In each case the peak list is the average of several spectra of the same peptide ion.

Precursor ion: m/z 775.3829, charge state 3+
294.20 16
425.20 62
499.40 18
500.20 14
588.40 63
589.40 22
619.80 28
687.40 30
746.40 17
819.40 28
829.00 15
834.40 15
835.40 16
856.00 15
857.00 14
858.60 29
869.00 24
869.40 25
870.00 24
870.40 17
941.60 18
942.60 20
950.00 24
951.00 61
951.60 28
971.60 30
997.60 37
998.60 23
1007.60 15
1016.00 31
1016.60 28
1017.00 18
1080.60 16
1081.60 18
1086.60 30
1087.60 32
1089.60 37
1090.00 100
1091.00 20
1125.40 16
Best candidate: VTAINDPFIDLQYM[+15.9949]VYMFK
Confidence: near certain
PTMs: oxidation on M14
Chemical formula: C109H162N22O30S2
Cleavages seen: 12 of 18
From protein: Glyceraldehyde-3-phosphate dehydrogenase 2 (gapdh-2, Q5MJ86)
Position in protein: 29-47
Residues whose order the peaks leave open: V1-N5, P7-F8, L11-Q12
Annotated peaks: 294.20: y2, 425.20: y3, 588.40: y4, 687.40: y5, 834.40: y6, 997.60: y7, 619.80: y9 2+, 856.00: y13 2+, 499.40: b5, 858.60: b8, 971.60: b9, 1086.60: b10, 819.40: b14 2+, 869.40: b15 2+, 1016.00: b17 2+, 1090.00: b18 2+, 941.60: b16-H2O 2+, 1080.60: b18-H2O 2+, 589.40: y4 M+1, 998.60: y7 M+1

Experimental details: The sample was sourced from Danio rerio. For these spectra the fragmentation method was CID. The fragment scans are low resolution (about ±0.5 m/z).